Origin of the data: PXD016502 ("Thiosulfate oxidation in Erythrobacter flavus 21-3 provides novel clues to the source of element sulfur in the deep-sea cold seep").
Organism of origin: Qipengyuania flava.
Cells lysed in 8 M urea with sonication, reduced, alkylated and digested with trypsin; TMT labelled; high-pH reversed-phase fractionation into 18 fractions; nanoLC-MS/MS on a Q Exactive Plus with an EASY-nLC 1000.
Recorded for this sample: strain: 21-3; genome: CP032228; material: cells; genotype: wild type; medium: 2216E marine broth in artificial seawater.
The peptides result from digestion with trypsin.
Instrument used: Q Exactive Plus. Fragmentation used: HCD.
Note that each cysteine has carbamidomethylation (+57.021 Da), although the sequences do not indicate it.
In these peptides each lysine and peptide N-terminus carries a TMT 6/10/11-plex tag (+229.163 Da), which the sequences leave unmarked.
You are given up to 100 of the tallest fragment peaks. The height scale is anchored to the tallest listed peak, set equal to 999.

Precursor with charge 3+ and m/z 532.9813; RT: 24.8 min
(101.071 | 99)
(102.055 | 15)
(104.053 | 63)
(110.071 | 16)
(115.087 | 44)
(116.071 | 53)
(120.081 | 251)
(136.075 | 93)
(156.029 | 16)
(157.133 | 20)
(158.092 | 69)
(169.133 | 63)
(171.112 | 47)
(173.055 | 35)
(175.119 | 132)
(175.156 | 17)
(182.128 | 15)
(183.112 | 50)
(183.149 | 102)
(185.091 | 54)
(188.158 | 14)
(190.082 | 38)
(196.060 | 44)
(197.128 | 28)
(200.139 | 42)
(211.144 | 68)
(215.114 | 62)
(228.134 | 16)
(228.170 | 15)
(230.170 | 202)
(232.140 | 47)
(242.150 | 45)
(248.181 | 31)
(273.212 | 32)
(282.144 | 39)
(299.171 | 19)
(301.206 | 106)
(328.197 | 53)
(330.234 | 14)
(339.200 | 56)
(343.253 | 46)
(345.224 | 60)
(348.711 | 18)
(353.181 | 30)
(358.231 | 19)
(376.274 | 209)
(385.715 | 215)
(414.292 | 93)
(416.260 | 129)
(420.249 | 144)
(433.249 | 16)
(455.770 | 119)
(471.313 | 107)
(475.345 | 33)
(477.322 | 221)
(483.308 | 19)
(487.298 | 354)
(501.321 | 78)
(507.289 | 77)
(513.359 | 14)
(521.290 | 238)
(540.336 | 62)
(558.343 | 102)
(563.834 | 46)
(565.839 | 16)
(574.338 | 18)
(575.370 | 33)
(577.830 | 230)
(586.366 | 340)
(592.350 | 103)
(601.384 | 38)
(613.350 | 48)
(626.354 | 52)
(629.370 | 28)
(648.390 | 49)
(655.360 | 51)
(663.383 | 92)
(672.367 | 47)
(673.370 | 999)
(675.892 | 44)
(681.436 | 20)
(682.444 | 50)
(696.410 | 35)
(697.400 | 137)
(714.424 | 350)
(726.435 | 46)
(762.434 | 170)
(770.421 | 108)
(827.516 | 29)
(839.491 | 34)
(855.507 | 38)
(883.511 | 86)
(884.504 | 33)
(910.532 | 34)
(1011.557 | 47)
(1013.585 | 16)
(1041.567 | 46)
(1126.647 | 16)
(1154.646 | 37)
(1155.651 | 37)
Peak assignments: 101.071 Imm-Q | 158.092 y1-NH3 | 171.112 internal LG | 175.119 y1 | 183.149 internal PL-CO | 200.139 internal QV-CO | 211.144 internal PL | 215.114 y2-NH3 | 228.134 internal QV | 230.170 intact tag | 232.140 y2 | 242.150 internal LQ | 273.212 a1 | 299.171 internal QVA | 301.206 b1 | 328.197 y3-NH3 | 339.200 internal PLQ | 345.224 y3 | 414.292 b2 | 416.260 y4 | 471.313 b3 | 487.298 y5 | 540.336 b4-H2O | 558.343 b4 | 586.366 y6 | 655.360 b5-H2O | 673.370 b5 | 697.400 y7-NH3 | 714.424 y7 | 770.421 b6 | 827.516 y8 | 855.507 a7 | 883.511 b7 | 1011.557 b8
Rank 1: ALGSDPLQVAALGR (prob. 99%)
Elemental formula: C67[13C]4H122N19[15N]O21
Calculated monoisotopic mass: 1595.9198 Da
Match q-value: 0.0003
Residues the ladder does not order: none